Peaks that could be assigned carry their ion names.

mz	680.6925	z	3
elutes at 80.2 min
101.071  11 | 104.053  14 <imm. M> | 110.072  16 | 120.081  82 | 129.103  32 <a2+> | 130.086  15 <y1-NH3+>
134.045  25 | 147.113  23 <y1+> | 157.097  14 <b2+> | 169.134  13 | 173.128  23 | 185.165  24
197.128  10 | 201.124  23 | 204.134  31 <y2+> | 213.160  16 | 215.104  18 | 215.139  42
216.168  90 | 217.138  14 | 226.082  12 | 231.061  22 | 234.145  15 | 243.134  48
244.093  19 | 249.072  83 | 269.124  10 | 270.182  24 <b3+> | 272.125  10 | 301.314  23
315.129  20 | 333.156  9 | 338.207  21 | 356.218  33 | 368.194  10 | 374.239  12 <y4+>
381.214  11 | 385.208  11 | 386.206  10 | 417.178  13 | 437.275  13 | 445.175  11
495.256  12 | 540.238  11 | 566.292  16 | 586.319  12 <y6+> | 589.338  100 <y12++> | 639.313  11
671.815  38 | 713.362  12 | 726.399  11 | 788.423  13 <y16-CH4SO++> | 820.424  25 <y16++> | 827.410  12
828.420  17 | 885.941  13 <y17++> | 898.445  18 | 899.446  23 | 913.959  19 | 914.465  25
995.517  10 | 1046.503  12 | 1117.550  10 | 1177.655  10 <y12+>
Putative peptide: VGLMSM[Oxidation]IDPPRAAVPDAVGK
Posterior probability: 0.90
PTMs: oxidation on M6 | Theoretical neutral mass: 2039.0544 Da | Precursor mass error: +0.6 ppm | Matched intensity: 24% | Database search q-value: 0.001 | Order not fixed by the main ion series: V1-G2, S5-D8, P9-V14, P15-D16, A17-V18

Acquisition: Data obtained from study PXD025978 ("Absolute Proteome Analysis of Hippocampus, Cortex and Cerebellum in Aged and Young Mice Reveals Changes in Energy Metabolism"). Derived from Mus musculus. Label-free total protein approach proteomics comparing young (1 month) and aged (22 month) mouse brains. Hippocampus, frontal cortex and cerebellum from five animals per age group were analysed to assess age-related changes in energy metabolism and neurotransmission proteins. The sample: strain: C57BL/10J; extract: SDS lysate, MED FASP LysC and trypsin digest. Digestion was done with trypsin. For these measurements the instrument was Q Exactive HF and fragmentation was done by HCD.